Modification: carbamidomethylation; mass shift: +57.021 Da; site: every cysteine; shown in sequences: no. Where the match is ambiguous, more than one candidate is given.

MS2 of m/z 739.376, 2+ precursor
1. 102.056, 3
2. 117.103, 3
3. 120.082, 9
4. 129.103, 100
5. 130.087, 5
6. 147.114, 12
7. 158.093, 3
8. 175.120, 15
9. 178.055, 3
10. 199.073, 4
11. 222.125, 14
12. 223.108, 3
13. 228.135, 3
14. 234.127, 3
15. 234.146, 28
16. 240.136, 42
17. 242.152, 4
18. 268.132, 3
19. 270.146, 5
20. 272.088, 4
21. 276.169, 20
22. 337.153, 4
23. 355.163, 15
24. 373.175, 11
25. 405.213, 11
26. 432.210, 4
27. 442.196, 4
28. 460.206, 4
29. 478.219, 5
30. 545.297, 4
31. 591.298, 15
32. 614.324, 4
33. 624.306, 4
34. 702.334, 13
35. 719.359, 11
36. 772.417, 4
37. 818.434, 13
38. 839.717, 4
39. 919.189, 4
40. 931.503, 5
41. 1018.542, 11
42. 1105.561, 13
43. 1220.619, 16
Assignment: EKDSSLVQLS[Formyl]ESK - probable, 85% / none of these - outside chance, 15%
Formula: C61H104N16O26
Intensity explained: 73%
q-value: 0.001
Protein: Calcium-binding and coiled-coil domain-containing protein 1 (CALCOCO1, Q9P1Z2)
Residues: 457-469
Measured neutral mass: 1476.737 Da
Order not shown by the fragments: E1-K2, S10-E11
Ion assignments:
* 102.056 = a1
* 129.103 = y1-H2O
* 130.087 = y1-NH3
* 147.114 = y1
* 228.135 = int(VQ)
* 234.146 = y2
* 240.136 = b2-H2O
* 242.152 = int(QL)
* 355.163 = b3-H2O
* 373.175 = b3
* 432.210 = a4
* 442.196 = b4-H2O
* 460.206 = b4
* 478.219 = y4
* 591.298 = y5
* 702.334 = y6-NH3
* 719.359 = y6
* 818.434 = y7
* 931.503 = y8
* 1018.542 = y9
* 1105.561 = y10
* 1220.619 = y11

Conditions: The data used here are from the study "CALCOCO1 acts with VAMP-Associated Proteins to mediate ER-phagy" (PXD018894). Origin (species): Homo sapiens. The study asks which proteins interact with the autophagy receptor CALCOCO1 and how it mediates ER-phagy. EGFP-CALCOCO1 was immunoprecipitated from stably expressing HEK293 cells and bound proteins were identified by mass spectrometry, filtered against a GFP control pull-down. Sample conditions: strain: Flp-In T-REx HEK293; material: cell lysate; genotype: stable expression of EGFP-CALCOCO1; treatment: bait: EGFP-CALCOCO1; extract: GFP immunoprecipitate. The peptides come from proteins digested with trypsin. Fragmentation: HCD; instrument: Q Exactive.